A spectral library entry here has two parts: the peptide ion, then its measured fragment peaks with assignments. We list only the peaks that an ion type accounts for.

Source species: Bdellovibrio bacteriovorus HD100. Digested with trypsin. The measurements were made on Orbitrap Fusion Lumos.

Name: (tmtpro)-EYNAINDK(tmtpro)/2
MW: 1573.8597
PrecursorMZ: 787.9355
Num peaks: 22
305.214 33 cleaved tag
406.262 20 a1+
434.257 80 b1+
451.320 100 y1+
566.347 30 y2+
569.325 10 a2+
597.320 32 b2+
680.389 80 y3+
683.367 10 a3+
711.363 56 b3+
754.405 19 a4+
778.932 16 parent-H2O++
779.425 38 parent-NH3++
782.400 98 b4+
793.474 42 y4+
864.511 29 y5+
867.489 11 a5+
895.484 68 b5+
978.552 24 y6+
1009.528 31 b6+
1124.555 62 b7+
1141.618 31 y7+
P(correct): 99%

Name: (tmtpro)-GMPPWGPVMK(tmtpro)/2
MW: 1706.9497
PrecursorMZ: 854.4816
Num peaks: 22
305.214 9 cleaved tag
362.235 45 b1+
381.192 9 int PPW
438.212 10 int PPWG
451.319 33 y1+
465.281 39 a2+
493.276 100 b2+
559.820 14 y7++
582.360 31 y2+
590.328 12 b3+
608.347 90 y8++
634.333 12 int PPWGPV
778.481 41 y4+
835.502 56 y5+
845.467 17 a5+
873.461 19 b5+
930.480 18 b6+
1021.580 17 y6+
1118.633 35 y7+
1126.600 8 b8+
1215.686 91 y8+
1257.638 4 b9+
P(correct): 99%